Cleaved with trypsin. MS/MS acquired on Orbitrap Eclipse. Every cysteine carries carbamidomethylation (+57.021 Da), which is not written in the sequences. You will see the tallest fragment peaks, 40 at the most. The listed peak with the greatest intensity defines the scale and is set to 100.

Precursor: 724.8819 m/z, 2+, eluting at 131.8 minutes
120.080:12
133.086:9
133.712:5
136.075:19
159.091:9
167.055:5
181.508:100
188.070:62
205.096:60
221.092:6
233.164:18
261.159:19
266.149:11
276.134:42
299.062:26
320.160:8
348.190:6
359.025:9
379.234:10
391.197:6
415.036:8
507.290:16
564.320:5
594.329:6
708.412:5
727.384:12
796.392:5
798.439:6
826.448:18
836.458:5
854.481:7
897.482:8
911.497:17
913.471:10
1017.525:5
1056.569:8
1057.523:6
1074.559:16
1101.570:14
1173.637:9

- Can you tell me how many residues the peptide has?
  A total of 13 residues.

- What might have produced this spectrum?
  FLSPPALQGYVAW
Estimated confidence: 99%

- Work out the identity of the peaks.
  120.080	F immonium
136.075	Y immonium
159.091	W immonium
205.096	y1
221.092	internal-GY
233.164	a2
261.159	b2
266.149	internal-PPA
276.134	y2
320.160	internal-GYV
348.190	b3
379.234	internal-PPAL
391.197	internal-GYVA
507.290	internal-PPALQ
708.412	b7-H2O
836.458	b8-H2O
854.481	b8
911.497	b9
1057.523	b10-NH3
1074.559	b10
1101.570	y10
1173.637	b11

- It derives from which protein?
  Myb-binding protein 1A (MYBBP1A, Q9BQG0), residues 397 to 409.

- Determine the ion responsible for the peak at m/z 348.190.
  That's b3 at m/z 348.190, in other words the first 3 residues (FLS), charge 1+.

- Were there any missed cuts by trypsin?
  No, none.

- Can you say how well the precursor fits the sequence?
  The computed m/z is 724.8823; the error is therefore -0.5 ppm.